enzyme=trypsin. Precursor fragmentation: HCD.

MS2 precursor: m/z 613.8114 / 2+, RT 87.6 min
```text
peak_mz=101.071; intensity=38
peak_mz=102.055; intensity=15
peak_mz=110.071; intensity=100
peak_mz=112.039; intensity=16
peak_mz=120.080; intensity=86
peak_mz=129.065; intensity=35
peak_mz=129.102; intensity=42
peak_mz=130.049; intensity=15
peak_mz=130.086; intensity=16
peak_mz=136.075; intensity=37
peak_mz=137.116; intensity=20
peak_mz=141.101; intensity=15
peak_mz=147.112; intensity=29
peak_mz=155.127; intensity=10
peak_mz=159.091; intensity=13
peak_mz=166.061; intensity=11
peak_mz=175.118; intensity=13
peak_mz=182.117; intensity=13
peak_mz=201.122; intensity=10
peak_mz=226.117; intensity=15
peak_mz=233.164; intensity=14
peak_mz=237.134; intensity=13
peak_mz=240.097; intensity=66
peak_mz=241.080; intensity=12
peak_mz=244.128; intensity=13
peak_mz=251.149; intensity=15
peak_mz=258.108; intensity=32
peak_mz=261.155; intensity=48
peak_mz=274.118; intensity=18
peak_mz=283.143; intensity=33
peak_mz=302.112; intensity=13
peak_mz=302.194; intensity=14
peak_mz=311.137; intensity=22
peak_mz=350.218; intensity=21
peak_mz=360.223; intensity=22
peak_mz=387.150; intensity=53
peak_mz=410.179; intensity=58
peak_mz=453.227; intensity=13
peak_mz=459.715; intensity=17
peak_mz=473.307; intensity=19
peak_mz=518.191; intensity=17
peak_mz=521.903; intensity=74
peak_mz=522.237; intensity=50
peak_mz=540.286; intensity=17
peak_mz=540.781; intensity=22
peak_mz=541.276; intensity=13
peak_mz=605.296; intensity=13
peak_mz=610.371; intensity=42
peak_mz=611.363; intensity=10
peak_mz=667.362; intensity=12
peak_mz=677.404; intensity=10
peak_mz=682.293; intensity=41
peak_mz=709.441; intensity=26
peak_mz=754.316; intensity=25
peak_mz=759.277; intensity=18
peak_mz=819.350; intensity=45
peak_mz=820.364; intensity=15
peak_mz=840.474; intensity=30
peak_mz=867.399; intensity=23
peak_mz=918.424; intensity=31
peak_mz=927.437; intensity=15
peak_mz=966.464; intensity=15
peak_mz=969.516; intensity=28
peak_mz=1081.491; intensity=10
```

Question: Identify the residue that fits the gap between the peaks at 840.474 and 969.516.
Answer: The difference is 129.042, which corresponds to glutamate (E), residue mass 129.043.

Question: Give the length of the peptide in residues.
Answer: It contains 10 residues.

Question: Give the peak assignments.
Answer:
Imm-Q	101.071
a1	102.055
Imm-H	110.071
y1-H2O	129.102
b1	130.049
y1-NH3	130.086
y1	147.112
VH internal	237.134
b2-H2O	240.097
b2-NH3	241.080
y2-NH3	244.128
HL internal	251.149
b2	258.108
y2	261.155
VHL internal	350.218
y3	360.223
b3	387.150
y4	473.307
b4	518.191
y9-H2O++	540.286
y9-NH3++	540.781
precursor-NH3++	605.296
y5	610.371
b6	754.316
y7	840.474
b7	867.399
b8	966.464
y8	969.516

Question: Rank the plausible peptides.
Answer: [Acetyl]-SQEMVHLVNK
How sure: firm, 99%
Apparently also in the isolation window: FYVHNDMFR/2 at m/z 614.78, with y1 175.118, b2 311.137, y3 453.227, y5 682.293, y6 819.350, y7 918.424, y8 1081.491